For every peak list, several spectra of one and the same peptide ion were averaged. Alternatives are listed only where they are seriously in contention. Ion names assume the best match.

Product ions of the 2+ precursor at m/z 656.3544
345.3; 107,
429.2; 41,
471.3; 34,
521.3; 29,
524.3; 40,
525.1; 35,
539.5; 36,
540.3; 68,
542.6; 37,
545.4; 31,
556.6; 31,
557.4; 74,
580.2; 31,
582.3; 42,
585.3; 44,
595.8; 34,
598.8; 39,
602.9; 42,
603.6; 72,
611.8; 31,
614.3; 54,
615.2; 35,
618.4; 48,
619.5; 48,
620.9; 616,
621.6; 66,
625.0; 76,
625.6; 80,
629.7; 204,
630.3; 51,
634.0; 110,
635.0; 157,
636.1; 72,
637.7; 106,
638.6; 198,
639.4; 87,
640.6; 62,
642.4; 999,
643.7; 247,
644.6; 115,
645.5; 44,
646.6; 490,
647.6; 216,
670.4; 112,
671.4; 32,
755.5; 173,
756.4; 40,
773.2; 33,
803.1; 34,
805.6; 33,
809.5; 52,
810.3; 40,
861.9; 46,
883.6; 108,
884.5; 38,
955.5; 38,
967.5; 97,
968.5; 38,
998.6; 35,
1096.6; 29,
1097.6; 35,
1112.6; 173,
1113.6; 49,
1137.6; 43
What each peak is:
345.3,y3+
545.4,y5+
642.4,y6+
755.5,y7+
883.6,y8+
998.6,y9+
1112.6,y10+
620.9,y11++
429.2,b4+
670.4,b6+
967.5,b9+
1137.6,b11+
540.3,b5-NH3+
671.4,b6+ isotope
756.4,y7+ isotope
884.5,y8+ isotope
968.5,b9+ isotope
1113.6,y10+ isotope
Match: AQNDQLPSLGLR (99%)
Chemical formula: C55H94N18O19
Cleavages seen: 9 of 11
From protein: mRNA decapping complex subunit 2 (dcp2, O13828)

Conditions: The sample comes from Schizosaccharomyces pombe. Ions fragmented via CID. Fragments were measured at unit resolution, so match them within 0.5 m/z.